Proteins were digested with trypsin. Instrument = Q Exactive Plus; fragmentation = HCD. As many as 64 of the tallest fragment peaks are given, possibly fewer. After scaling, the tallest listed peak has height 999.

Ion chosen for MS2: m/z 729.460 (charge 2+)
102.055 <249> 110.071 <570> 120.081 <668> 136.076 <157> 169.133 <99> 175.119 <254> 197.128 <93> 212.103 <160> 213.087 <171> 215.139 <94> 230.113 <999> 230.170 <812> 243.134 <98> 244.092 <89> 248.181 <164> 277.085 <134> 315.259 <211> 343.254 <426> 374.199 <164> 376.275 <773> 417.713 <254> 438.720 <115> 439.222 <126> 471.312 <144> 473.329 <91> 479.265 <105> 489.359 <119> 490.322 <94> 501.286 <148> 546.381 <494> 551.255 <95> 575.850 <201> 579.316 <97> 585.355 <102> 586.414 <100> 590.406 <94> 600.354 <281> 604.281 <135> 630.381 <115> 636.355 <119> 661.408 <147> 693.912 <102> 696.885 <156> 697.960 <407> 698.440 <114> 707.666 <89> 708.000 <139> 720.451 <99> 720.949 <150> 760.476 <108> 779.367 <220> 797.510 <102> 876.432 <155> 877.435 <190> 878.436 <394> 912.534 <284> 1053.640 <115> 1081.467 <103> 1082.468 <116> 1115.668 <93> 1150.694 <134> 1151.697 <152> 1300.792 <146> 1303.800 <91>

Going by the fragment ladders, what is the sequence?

A precursor at m/z 729.460 with charge 2+ means a neutral mass of 1456.905 Da.

Series: y; read from: C-terminus; start: water plus a proton (19.018):
y1 376.275: +357.257 = K(+229.16)
y3 546.381: +170.106 = possibly A + V, or G + L/I
y4 661.408: +115.027 = D
y5 760.476: +99.068 = V
y ion 1115.668: +355.192 = unidentified residues
How far from the last y ion to MH+? 342.24 = L/I with the terminal +229.16

b series (read from the N-terminus; start 1.007, a proton):
b1 343.254: +342.247 = L/I with the terminal +229.16
b2 471.312: +128.058 = Q
b3 585.355: +114.043 = N
b4 698.440: +113.085 = L/I
b5 797.510: +99.070 = V
b6 912.534: +115.024 = D
What remains between the final b ion and the whole peptide (MH+, less water)? 527.37 = unidentified residues

Putting the steps together: [TMT6plex]-LQNLVD(170.106 Da)K[TMT6plex]. This is not a full sequence. Read L as L or I.

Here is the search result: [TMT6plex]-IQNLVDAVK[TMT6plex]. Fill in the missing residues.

AV weighs 170.106, for the gap of 170.106.
Calculated mass 1456.902 Da; observed 1456.905 Da.

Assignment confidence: 99%
Peaks accounted for: 230.170 [cleaved tag]; 376.275 [y1]; 546.381 [y3]; 343.254 [b1]; 912.534 [b6]; 315.259 [a1]; 720.949 [p-NH3++]; 661.408 [y4]; 471.312 [b2]; 698.440 [b4]; 760.476 [y5]; 585.355 [b3]; 797.510 [b5]; 720.451 [p-H2O++]; 1115.668 [y8]